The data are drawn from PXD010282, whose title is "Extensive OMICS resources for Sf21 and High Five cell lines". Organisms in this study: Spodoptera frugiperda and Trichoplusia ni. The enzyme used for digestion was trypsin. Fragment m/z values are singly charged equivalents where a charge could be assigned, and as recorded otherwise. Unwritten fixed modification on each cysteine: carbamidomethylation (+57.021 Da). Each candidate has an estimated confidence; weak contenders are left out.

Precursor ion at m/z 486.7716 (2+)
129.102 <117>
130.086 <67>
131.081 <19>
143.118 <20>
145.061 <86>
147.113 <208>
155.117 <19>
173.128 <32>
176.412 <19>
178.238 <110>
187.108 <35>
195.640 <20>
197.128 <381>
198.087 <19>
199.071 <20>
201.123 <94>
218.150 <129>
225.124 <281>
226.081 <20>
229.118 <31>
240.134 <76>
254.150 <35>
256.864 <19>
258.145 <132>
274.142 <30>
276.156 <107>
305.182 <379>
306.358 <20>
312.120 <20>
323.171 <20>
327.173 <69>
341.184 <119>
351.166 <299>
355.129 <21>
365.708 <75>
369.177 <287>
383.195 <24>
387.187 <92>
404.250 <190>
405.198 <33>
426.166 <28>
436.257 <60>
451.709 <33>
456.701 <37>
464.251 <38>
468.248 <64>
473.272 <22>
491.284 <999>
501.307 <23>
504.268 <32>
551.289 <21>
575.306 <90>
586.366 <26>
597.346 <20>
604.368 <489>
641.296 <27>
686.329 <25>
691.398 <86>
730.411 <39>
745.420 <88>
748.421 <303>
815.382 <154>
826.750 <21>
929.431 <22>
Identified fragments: 491.284 is y5, 604.368 is y6, 197.128 is a2, 305.182 is y3, 748.421 is y8, 351.166 is b4-H2O, 369.177 is b4, 225.124 is b2, 147.113 is y1, 404.250 is y4, 258.145 is internal-LGS, 218.150 is y2, 341.184 is a4, 129.102 is y1-H2O, 201.123 is y2-NH3, 145.061 is internal-GS, 691.398 is y7, 240.134 is internal-LGS-H2O, 365.708 is y8-H2O²⁺, 130.086 is y1-NH3, 730.411 is y8-H2O, 464.251 is b5-H2O, 254.150 is a3, 187.108 is internal-SV, 274.142 is internal-SVS, 473.272 is y5-H2O, 551.289 is b6-H2O
Peptide candidates:
1. (pyro)-QLGSLSVSAK (very high)
Modifications: cyclisation to pyroglutamate on the N-terminus
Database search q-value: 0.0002
From protein: Maternal protein exuperantia (LOC113506357, A0A7E5WWX7)
Species: Trichoplusia ni
Observed mass: 971.529 Da